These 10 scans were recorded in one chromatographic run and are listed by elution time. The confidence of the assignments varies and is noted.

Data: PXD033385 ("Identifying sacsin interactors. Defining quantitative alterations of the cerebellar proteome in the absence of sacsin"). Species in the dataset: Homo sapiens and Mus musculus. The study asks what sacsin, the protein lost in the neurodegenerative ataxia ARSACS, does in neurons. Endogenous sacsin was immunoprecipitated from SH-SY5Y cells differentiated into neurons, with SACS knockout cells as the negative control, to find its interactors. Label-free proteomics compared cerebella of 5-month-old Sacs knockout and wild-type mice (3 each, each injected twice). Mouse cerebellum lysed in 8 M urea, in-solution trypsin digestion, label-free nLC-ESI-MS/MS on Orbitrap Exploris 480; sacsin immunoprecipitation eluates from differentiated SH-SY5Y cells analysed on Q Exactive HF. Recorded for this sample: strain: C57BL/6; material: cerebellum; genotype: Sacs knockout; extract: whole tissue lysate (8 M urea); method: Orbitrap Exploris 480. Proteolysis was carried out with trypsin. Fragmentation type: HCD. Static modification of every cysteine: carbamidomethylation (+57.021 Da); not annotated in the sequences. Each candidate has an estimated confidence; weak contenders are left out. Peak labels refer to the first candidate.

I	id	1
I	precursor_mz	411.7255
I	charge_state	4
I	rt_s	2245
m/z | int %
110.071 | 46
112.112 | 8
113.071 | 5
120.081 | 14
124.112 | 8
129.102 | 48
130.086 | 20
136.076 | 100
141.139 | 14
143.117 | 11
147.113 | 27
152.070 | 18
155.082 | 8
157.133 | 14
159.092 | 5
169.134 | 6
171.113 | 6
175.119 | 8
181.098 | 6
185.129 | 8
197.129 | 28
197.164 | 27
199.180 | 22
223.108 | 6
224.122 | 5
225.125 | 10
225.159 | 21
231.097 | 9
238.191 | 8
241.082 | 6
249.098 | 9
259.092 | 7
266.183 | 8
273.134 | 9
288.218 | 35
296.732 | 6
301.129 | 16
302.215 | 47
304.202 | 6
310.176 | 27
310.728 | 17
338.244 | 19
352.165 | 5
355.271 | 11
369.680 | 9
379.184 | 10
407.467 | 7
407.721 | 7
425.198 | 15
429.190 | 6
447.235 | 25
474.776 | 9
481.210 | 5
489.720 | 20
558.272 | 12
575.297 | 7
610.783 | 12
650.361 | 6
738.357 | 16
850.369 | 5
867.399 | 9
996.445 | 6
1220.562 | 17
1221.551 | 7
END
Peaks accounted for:
- 147.113: y(1)
- 310.176: y(2)
- 447.235: y(3)
- 224.122: y(3)(2+)
- 575.297: y(4)
- 738.357: y(5)
- 369.680: y(5)(2+)
- 867.399: y(6)
- 996.445: y(7)
- 355.271: b(3)
- 129.102: y(1)-H2O
- 130.086: y(1)-NH3
- 558.272: y(4)-NH3
- 850.369: y(6)-NH3
- 425.198: y(6)-H2O(2+)
- 489.720: y(7)-H2O(2+)
- 225.159: b(2)-NH3
- 338.244: b(3)-NH3
- 169.134: b(3)-H2O(2+)
- 407.467: precursor-NH3(4+)
- 181.098: internal PT[-18.0106]
- 197.129: internal T[-18.0106]L
- 231.097: internal EE-CO
- 241.082: internal EE-H2O
- 259.092: internal EE
- 273.134: internal HY-CO
- 301.129: internal HY
- 429.190: internal YQH
- 110.071: imm(H)
- 136.076: imm(Y)
- 407.721: precursor-NH3(4+)+i
Rank 1: KIIPT[-18.0106]LEEYQHYK
Confidence: long shot, 35%
Close rivals: KIIPTLE[-18.0106]EYQHYK - long shot, 30%; KIIPTLEE[-18.0106]YQHYK - long shot, 25%

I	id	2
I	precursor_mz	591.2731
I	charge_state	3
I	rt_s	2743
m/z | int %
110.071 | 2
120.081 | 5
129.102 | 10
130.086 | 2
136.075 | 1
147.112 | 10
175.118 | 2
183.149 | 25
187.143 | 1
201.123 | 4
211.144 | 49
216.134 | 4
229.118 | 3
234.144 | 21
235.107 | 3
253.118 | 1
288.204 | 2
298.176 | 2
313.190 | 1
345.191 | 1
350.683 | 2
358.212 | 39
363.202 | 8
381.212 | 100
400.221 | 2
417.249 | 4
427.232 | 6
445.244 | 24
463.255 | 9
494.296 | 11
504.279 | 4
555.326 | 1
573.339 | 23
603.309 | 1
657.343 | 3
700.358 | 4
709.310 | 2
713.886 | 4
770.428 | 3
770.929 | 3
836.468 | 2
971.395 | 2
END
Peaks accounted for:
- 175.118: y(1)
- 288.204: y(2)
- 603.309: y(5)
- 700.358: y(6)
- 350.683: y(6)(2+)
- 709.310: b(6)
- 971.395: b(8)
- 120.081: imm(F)
Rank 1: RGTFCSFDTPDEAIR
Confidence: likely, 80%
Close rivals: something unlisted - long shot, 20%

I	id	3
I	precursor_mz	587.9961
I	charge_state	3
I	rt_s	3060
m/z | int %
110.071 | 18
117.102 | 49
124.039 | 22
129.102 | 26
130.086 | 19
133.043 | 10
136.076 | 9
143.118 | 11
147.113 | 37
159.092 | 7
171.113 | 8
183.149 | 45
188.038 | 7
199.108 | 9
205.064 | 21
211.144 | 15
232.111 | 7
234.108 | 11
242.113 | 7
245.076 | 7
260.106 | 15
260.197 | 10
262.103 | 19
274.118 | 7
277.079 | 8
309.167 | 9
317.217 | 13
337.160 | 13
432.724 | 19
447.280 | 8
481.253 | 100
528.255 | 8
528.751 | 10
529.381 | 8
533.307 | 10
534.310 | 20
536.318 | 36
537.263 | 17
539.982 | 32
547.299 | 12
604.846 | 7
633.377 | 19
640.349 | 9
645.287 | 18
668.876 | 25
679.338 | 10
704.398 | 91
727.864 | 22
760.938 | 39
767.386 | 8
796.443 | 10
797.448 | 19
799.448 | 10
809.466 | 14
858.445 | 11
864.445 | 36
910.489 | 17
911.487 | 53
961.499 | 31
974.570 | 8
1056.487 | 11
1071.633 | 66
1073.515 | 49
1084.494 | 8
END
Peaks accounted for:
- 147.113: y(1)
- 529.381: y(4)
- 974.570: y(8)
- 1071.633: y(9)
- 536.318: y(9)(2+)
- 604.846: y(10)(2+)
- 668.876: y(12)(2+)
- 704.398: y(13)(2+)
- 760.938: y(14)(2+)
- 809.466: y(15)(2+)
- 539.982: y(15)(3+)
- 242.113: b(2)
- 129.102: y(1)-H2O
- 130.086: y(1)-NH3
- 337.160: internal AAGH
- 547.299: internal PIAAGH
- 110.071: imm(H)
Rank 1: [+43.0058]-TPIAAGHPSMNLLLRK
Confidence: likely, 80%
Close rivals: something unlisted - long shot, 20%

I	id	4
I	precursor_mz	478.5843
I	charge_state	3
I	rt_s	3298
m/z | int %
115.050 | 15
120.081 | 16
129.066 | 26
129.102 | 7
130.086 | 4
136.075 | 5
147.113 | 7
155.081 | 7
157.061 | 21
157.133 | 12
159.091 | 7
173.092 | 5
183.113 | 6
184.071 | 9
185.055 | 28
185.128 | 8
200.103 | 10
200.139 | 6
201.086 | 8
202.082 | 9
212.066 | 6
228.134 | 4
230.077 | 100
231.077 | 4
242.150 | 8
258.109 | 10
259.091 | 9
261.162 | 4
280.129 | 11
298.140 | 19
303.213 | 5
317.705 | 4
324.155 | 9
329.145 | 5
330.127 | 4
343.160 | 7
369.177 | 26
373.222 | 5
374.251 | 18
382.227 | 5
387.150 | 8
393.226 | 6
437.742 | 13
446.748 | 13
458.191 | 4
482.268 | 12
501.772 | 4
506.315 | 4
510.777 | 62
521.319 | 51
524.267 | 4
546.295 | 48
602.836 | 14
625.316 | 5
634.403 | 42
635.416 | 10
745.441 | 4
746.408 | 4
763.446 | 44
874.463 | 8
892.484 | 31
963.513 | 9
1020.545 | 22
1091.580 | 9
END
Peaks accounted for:
- 147.113: y(1)
- 303.213: y(2)
- 374.251: y(3)
- 521.319: y(4)
- 261.162: y(4)(2+)
- 634.403: y(5)
- 317.705: y(5)(2+)
- 763.446: y(6)
- 382.227: y(6)(2+)
- 892.484: y(7)
- 446.748: y(7)(2+)
- 482.268: y(8)(2+)
- 1020.545: y(9)
- 510.777: y(9)(2+)
- 1091.580: y(10)
- 546.295: y(10)(2+)
- 602.836: y(11)(2+)
- 230.077: b(2)
- 343.160: b(3)
- 129.102: y(1)-H2O
- 130.086: y(1)-NH3
- 745.441: y(6)-H2O
- 373.222: y(6)-H2O(2+)
- 437.742: y(7)-H2O(2+)
- 501.772: y(9)-H2O(2+)
- 212.066: b(2)-H2O
- 202.082: a(2)
- 129.066: internal AG
- 157.133: internal LA-CO
- 173.092: internal AE-CO
- 185.128: internal LA
- 200.103: internal AGA
- 200.139: internal NL-CO
- 201.086: internal AE
- 228.134: internal NL
- 242.150: internal LAG
- 258.109: internal GAE
- 259.091: internal EE
- 329.145: internal AGAE
- 330.127: internal AEE
- 387.150: internal GAEE
- 120.081: imm(F)
Rank 1: N[+0.9840]NLAGAEELFARK
Confidence: toss-up, 50%
Close rivals: NN[+0.9840]LAGAEELFARK - toss-up, 50%

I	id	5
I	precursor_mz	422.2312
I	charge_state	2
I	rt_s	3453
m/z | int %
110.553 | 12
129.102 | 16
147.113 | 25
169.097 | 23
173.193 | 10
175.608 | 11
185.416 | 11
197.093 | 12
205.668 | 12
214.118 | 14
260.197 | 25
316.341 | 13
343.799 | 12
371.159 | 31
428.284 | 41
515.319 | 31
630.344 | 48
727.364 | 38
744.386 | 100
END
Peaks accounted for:
- 147.113: y(1)
- 260.197: y(2)
- 428.284: y(4)
- 515.319: y(5)
- 630.344: y(6)
- 744.386: y(7)
- 214.118: b(2)
- 129.102: y(1)-H2O
- 727.364: y(7)-NH3
- 197.093: b(2)-NH3
- 169.097: internal PA
Rank 1: VNDSPALK
Confidence: near certain, 99%
Share of listed intensity explained: 77%

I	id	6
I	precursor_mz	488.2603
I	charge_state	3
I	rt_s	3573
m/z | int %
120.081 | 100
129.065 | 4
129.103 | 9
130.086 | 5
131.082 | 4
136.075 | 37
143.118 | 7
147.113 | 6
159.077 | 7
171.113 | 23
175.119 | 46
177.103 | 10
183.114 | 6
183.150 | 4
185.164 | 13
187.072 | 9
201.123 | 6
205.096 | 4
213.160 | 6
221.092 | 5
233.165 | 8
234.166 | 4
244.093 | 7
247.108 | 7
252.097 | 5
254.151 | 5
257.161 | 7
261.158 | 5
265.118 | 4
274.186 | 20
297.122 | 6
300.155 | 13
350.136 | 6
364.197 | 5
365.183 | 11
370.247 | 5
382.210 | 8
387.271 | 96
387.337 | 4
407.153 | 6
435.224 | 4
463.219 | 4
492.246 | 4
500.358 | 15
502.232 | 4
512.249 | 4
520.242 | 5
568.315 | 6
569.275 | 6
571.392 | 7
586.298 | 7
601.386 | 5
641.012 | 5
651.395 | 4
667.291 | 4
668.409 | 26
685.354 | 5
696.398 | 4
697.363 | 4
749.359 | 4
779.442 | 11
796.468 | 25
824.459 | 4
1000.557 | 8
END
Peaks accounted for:
- 175.119: y(1)
- 274.186: y(2)
- 387.271: y(3)
- 500.358: y(4)
- 571.392: y(5)
- 668.409: y(6)
- 796.468: y(7)
- 1000.557: y(9)
- 171.113: b(2)
- 300.155: b(3)
- 463.219: b(4)
- 520.242: b(5)
- 257.161: y(2)-NH3
- 370.247: y(3)-NH3
- 779.442: y(7)-NH3
- 502.232: b(5)-H2O
- 143.118: a(2)
- 435.224: a(4)
- 492.246: a(5)
- 159.077: internal GE-CO
- 177.103: internal GF-CO
- 185.164: internal LV-CO
- 187.072: internal GE
- 205.096: internal GF
- 213.160: internal LV
- 221.092: internal YG
- 297.122: internal QN[-17.0265]A
- 350.136: internal GEY
- 407.153: internal GEYG
- 120.081: imm(F)
- 136.075: imm(Y)
Rank 1: LGEYGFQN[-17.0265]AILVR
Confidence: likely, 70%
Close rivals: something unlisted - long shot, 30%

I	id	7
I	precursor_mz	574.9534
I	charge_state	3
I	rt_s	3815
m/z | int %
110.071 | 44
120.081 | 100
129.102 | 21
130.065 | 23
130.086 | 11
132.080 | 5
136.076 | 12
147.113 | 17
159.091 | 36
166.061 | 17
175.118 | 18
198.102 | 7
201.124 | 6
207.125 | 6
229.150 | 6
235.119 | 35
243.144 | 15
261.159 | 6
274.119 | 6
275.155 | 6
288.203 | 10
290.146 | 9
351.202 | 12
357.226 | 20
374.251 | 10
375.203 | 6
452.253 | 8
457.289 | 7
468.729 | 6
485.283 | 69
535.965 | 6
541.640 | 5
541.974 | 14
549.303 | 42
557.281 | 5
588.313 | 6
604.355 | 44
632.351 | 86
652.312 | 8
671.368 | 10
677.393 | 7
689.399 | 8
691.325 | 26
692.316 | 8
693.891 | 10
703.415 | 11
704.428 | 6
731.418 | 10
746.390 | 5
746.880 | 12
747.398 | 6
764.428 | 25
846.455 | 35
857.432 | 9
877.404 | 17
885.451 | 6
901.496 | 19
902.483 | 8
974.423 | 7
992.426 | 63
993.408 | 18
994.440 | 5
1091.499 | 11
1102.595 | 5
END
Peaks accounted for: -
Rank 1: unknown

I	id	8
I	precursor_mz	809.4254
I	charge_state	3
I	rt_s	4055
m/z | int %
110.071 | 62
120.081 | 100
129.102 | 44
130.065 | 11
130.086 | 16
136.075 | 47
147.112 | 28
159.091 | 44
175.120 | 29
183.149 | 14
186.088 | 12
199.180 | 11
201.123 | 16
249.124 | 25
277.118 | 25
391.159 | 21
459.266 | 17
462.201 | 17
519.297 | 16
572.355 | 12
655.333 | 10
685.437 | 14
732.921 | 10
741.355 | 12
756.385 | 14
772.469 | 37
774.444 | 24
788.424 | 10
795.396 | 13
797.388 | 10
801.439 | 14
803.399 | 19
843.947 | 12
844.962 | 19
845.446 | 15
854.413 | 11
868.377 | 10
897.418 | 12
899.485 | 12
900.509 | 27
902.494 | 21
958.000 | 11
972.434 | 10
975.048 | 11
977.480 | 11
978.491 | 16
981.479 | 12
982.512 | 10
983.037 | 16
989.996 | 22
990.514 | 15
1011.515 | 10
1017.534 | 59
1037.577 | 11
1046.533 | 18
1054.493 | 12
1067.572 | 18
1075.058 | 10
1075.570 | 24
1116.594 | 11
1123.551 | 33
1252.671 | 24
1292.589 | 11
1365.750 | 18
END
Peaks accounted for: -
Rank 1: unidentified

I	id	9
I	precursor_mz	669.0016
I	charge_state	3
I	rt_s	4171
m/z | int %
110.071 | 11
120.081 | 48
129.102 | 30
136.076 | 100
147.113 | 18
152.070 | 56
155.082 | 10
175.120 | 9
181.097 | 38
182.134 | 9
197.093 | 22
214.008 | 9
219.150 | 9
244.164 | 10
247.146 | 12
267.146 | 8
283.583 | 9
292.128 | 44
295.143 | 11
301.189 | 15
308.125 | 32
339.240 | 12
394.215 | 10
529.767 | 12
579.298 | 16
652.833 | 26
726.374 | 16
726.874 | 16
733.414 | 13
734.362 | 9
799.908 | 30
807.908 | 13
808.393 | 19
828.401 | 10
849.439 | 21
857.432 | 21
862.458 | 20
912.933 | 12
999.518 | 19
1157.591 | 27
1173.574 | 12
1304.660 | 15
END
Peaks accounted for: -
Rank 1: none found

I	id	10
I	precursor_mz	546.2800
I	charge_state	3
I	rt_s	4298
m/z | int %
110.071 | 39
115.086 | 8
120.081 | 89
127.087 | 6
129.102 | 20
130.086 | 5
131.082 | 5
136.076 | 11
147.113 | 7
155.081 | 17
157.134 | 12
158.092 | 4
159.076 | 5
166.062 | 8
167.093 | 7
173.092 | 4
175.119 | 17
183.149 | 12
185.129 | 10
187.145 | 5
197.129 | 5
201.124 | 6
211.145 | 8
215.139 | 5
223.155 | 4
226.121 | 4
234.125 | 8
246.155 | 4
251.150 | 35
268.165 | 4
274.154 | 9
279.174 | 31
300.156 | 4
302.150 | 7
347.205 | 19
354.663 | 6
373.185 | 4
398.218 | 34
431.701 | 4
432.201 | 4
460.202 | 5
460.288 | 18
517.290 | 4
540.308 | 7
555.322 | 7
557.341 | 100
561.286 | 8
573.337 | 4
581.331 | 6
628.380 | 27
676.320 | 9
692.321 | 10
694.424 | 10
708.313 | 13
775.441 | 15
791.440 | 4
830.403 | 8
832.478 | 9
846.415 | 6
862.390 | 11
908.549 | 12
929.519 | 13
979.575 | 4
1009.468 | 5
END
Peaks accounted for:
- 175.119: y(1)
- 246.155: y(2)
- 347.205: y(3)
- 460.288: y(4)
- 557.341: y(5)
- 279.174: y(5)(2+)
- 628.380: y(6)
- 775.441: y(7)
- 832.478: y(8)
- 929.519: y(9)
- 251.150: b(2)
- 398.218: b(3)
- 708.313: b(5)
- 354.663: b(5)(2+)
- 862.390: b(7)
- 431.701: b(7)(2+)
- 1009.468: b(8)
- 158.092: y(1)-NH3
- 540.308: y(5)-NH3
- 223.155: a(2)
- 127.087: internal PG-CO
- 155.081: internal PG
- 173.092: internal TA
- 183.149: internal PL-CO
- 187.145: internal LT-CO
- 197.129: internal LT-H2O
- 211.145: internal PL
- 215.139: internal LT
- 302.150: internal PGF
- 373.185: internal PGFA
- 432.201: internal HFF
- 110.071: imm(H)
- 120.081: imm(F)
Rank 1: LHFFM[+31.9898]PGFAPLTAR
Confidence: very likely, 90%
Share of listed intensity explained: 72%